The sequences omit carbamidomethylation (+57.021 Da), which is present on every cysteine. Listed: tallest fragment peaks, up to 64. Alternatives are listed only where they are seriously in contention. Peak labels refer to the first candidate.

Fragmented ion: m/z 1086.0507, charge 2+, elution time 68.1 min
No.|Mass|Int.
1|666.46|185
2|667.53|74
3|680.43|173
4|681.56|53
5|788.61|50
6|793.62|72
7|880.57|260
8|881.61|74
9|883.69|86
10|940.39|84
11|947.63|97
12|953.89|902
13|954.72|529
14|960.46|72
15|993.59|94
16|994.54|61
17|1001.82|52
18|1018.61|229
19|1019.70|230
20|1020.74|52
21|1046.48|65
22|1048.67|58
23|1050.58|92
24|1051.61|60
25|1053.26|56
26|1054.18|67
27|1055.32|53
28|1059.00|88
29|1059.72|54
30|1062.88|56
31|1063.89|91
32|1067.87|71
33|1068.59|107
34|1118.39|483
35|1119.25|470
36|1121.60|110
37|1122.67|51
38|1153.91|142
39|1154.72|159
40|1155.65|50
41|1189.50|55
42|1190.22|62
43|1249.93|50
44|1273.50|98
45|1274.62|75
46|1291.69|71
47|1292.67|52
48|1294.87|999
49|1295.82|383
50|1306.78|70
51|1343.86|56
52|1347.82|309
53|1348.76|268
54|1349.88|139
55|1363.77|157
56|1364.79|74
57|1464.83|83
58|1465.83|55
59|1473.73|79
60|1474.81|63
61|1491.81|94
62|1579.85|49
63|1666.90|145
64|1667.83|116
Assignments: 680.43 is y6 | 793.62 is y7 +I | 880.57 is y8 +S | 993.59 is y9 +L | 1121.60 is y10 +Q | 1306.78 is y12 +GQ | 1363.77 is y13 +G | 1464.83 is y14 +T | 1579.85 is y15 +D | 1666.90 is y16 +S | 883.69 is y17++ +V | 940.39 is y18++ +L | 1050.58 is b10 | 1291.69 is b12 +QL | 1491.81 is b14 +SI | 1473.73 is b14-H2O | 681.56 is y6 isotope | 881.61 is y8 isotope | 994.54 is y9 isotope | 1051.61 is b10 isotope | 1122.67 is y10 isotope | 1292.67 is b12 isotope | 1364.79 is y13 isotope | 1465.83 is y14 isotope | 1667.83 is y16 isotope
Ranking: {"EYLVSDTGGQQLSISDAFIK": "99%"}
Precursor mass error: +3.4 ppm; Matched intensity: 25%; Cleavages seen: 12 of 19; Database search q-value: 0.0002; Taxon: Mus musculus; Order not shown by the fragments: E1-Y2, G9-Q10, S15-K20

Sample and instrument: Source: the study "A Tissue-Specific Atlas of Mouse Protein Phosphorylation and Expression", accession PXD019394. The sample was taken from Mus musculus. Sample details: run type: fraction series; material: brain; extract: whole proteome, in-gel tryptic digest; fraction: 2. The protease here was trypsin. The spectra come from LTQ Orbitrap, and fragmentation was by CID. Fragments were measured at unit resolution, so match them within 0.5 m/z.